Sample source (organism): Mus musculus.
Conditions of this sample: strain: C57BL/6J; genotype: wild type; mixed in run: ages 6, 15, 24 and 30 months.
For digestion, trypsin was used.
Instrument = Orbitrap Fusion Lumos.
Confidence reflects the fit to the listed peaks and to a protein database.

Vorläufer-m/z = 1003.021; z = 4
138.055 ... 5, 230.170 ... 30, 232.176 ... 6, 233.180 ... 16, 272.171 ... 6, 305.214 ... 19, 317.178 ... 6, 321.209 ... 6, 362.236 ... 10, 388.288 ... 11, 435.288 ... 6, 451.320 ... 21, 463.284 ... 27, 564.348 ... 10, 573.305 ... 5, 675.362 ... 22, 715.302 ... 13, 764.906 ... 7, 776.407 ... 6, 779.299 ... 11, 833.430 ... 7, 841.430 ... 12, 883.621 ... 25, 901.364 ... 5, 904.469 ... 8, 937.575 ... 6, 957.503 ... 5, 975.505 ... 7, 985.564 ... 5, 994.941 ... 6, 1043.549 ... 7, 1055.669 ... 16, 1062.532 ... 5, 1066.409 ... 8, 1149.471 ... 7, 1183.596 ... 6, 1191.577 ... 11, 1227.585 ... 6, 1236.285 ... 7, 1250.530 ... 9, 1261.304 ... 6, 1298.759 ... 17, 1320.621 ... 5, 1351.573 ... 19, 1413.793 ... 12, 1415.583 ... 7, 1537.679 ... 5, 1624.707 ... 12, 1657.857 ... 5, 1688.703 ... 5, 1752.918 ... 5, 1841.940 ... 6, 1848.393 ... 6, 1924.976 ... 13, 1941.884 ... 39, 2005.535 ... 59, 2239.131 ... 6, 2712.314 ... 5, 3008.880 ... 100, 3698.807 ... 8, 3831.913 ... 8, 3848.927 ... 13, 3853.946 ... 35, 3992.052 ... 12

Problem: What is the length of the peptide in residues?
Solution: Peptide length = 28 residues.

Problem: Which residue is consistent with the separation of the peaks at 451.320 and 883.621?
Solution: That is a gap of 432.301, so it matches lysine (K) with a TMTpro tag (residue mass 432.302).

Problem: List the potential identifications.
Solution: (+304.21)-GTPDTGAASEEK(+304.21)GDTAAALEDDNEGDK(+304.21)K(+304.21) 0.99

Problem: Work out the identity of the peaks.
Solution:
ion	m/z
intact tag	305.214
b1	362.236
a2	435.288
y1	451.320
b2	463.284
b4	675.362
y8²⁺	764.906
b5	776.407
b6	833.430
y2	883.621
b7	904.469
b8-H2O	957.503
b8	975.505
y4	1055.669
b9	1062.532
b10	1191.577
y6	1298.759
b11	1320.621
y7	1413.793
y9	1657.857
b12	1752.918
b14	1924.976
b18	2239.131

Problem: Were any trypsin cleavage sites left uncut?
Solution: 2 missed, following K12 and K27.